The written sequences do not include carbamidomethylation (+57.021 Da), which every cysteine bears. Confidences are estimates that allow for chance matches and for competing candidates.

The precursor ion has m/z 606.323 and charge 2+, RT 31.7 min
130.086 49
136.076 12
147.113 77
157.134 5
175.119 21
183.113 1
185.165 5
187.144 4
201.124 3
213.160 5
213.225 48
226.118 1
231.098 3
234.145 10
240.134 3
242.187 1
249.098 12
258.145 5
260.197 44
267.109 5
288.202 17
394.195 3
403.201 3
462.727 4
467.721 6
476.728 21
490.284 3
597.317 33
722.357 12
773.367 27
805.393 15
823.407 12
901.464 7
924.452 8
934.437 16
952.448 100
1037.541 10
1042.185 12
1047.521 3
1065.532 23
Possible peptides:
  EHN(deam)RLATELK (confidence 90%)
Formula: C51H86N16O18 | Intensity explained: 70% | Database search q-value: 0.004 | Species: Homo sapiens | Measured neutral mass: 1210.631 Da | Residues whose order the peaks leave open: E1-H2, N3-A6
Peak annotations:
m/z 147.113: y1
m/z 260.197: y2
m/z 490.284: y4
m/z 267.109: b2
m/z 722.357: b6
m/z 823.407: b7
m/z 952.448: b8
m/z 476.728: b8^2+
m/z 1065.532: b9
m/z 130.086: y1-NH3
m/z 242.187: y2-H2O
m/z 249.098: b2-H2O
m/z 805.393: b7-H2O
m/z 403.201: b7-H2O^2+
m/z 934.437: b8-H2O
m/z 467.721: b8-H2O^2+
m/z 1047.521: b9-H2O
m/z 924.452: a8
m/z 1037.541: a9
m/z 597.317: p-H2O^2+
m/z 231.098: internal-TE

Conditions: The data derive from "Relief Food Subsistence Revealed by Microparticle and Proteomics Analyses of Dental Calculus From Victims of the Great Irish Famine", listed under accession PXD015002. Species: Homo sapiens. Sample details: material: dental calculus (archaeological). Protein cleavage by trypsin. Data were collected on Q Exactive.